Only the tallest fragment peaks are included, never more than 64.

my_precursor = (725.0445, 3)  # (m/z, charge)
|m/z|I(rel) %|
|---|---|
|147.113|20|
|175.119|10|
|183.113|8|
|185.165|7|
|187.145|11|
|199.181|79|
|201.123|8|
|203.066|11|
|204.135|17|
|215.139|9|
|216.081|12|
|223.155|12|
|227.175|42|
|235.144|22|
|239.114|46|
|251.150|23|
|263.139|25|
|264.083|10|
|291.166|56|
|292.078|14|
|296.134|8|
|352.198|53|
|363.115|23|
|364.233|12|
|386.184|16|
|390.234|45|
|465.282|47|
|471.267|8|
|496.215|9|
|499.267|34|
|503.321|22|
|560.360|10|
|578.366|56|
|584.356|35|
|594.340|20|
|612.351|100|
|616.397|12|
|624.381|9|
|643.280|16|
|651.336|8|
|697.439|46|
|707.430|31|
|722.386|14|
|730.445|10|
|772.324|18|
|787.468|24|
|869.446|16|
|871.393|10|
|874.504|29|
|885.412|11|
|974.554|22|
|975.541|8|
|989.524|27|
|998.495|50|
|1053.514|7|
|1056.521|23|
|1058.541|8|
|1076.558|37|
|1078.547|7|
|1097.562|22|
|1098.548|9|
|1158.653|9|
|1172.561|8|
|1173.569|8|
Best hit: LLEASHAFEVSDSGNLIVSGK, very high
Chemical formula: C95H153N25O33; Calculated monoisotopic mass: 2172.1063 Da; Share of listed intensity explained: 37%; Bonds covered: 15 of 20; Protein match: Fatty acid synthase (Fasn, P12785); Position in protein: 937-957; Protein's organism: Rattus norvegicus
Fragment ions: {"147.113": "y1", "204.135": "y2", "291.166": "y3", "390.234": "y4", "503.321": "y5", "616.397": "y6", "730.445": "y7", "787.468": "y8", "874.504": "y9", "989.524": "y10", "1076.558": "y11", "227.175": "b2", "722.386": "b7", "869.446": "b8", "998.495": "b9", "1097.562": "b10", "1058.541": "y11-H2O", "199.181": "a2", "296.134": "ASH internal"}

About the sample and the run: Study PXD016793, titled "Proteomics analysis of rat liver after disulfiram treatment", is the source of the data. Material from Rattus norvegicus was analysed. Sample conditions: strain: Sprague-Dawley; material: liver; treatment: none (standard diet alone); dose: 0 mg/kg body weight; medium: standard diet; time: 12 weeks. Digestion enzyme: trypsin. Fragmentation: HCD; instrument: Q Exactive.